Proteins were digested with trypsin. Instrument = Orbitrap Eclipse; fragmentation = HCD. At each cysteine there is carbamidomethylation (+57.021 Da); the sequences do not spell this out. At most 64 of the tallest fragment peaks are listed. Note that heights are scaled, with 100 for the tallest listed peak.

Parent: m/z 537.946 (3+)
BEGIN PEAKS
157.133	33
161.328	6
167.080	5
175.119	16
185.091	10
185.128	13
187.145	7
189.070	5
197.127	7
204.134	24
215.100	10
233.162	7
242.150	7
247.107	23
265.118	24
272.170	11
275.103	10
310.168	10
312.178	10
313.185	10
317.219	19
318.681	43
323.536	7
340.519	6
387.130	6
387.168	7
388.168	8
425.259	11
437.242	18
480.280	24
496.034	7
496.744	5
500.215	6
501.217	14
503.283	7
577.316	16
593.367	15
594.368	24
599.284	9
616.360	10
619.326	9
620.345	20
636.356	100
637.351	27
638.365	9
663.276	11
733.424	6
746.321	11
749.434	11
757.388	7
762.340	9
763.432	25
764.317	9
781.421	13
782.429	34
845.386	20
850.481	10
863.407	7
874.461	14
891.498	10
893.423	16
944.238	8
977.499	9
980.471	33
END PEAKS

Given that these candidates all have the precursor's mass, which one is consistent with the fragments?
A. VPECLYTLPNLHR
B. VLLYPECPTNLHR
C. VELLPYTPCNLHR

VPECLYTLPNLHR, labeled A. b and y ion matches: 11 for A, 3 for B and 3 for C.

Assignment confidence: almost certain, 99%
Peaks accounted for: {"175.119": "y1", "197.127": "b2", "310.168": "y5-NH3²⁺", "312.178": "y2", "318.681": "y5²⁺", "387.130": "internal PEC", "425.259": "y3", "500.215": "internal PECL", "599.284": "b5", "619.326": "y5-NH3", "636.356": "y5", "663.276": "internal PECLY", "749.434": "y6", "762.340": "b6", "845.386": "b7-H2O", "850.481": "y7", "863.407": "b7"}
Apparently also in the isolation window: EYGMIYLGK, 2+, precursor 537.27. Ions: y2 204.134, y3 317.219, y4 480.280, y5 593.367, y7 781.421